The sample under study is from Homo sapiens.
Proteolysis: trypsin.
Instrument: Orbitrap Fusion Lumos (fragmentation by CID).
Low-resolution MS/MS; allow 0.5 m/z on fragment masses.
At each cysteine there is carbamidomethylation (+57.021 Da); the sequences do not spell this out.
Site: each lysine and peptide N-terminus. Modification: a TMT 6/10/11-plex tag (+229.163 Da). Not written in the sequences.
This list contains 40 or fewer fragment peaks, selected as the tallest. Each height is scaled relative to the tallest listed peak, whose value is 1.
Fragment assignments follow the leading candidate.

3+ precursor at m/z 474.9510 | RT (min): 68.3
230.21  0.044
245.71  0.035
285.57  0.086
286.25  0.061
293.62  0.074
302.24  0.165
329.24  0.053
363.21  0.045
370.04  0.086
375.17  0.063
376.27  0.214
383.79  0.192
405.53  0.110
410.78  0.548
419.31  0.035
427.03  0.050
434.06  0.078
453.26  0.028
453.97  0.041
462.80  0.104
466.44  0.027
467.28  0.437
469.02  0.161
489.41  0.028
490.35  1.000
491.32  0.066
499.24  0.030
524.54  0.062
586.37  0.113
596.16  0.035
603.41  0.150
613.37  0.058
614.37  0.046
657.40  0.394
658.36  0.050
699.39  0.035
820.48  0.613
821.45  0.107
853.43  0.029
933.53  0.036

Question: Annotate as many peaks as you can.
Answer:
376.27	y1
490.35	y2
245.71	y2++
603.41	y3
302.24	y3++
383.79	y4++
419.31	y5++
586.37	b3
657.40	b4
329.24	b4++
820.48	b5
410.78	b5++
933.53	b6
467.28	b6++
524.54	b7++
469.02	parent-H2O+++
491.32	y2 isotope
658.36	b4 isotope
821.45	b5 isotope

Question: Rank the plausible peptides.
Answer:
#1 NEIAYLNK - 99%

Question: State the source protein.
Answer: Dual specificity protein kinase TTK (TTK, P33981), residues 570 to 577.